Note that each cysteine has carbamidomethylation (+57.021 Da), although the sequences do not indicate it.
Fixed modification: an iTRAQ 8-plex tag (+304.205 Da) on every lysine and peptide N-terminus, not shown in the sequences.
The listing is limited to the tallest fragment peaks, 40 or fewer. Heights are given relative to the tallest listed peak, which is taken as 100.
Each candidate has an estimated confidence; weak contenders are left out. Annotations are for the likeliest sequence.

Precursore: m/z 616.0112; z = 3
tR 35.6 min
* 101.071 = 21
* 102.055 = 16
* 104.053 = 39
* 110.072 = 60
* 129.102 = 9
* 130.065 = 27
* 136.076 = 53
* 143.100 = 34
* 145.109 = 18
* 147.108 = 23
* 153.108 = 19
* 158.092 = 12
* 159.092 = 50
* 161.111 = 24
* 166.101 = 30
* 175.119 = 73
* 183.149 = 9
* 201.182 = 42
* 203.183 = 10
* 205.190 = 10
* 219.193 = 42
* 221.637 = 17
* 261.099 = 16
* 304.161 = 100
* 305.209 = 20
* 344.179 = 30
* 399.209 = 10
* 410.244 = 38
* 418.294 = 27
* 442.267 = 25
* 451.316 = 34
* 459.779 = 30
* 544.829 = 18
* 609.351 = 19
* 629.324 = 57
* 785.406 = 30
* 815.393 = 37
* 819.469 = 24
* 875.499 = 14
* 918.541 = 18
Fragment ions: 102.055 -> imm. E, 104.053 -> imm. M, 158.092 -> y1-NH3, 175.119 -> y1, 304.161 -> y2, 410.244 -> b4^2+, 459.779 -> b5^2+, 544.829 -> b7^2+, 609.351 -> b8^2+, 629.324 -> y5, 815.393 -> y7, 918.541 -> b5
Peptide candidates:
  RIMNVIGEPIDER | 0.99
Precursor mass error: +1.8 ppm; Bonds covered: 7 of 12; Measured neutral mass: 1845.012 Da; Termini: one end was not made by the enzyme; Residues the ladder does not order: R1-N4, P9-D11

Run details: Peptides were produced with trypsin as the protease. The measurements were made on Q Exactive.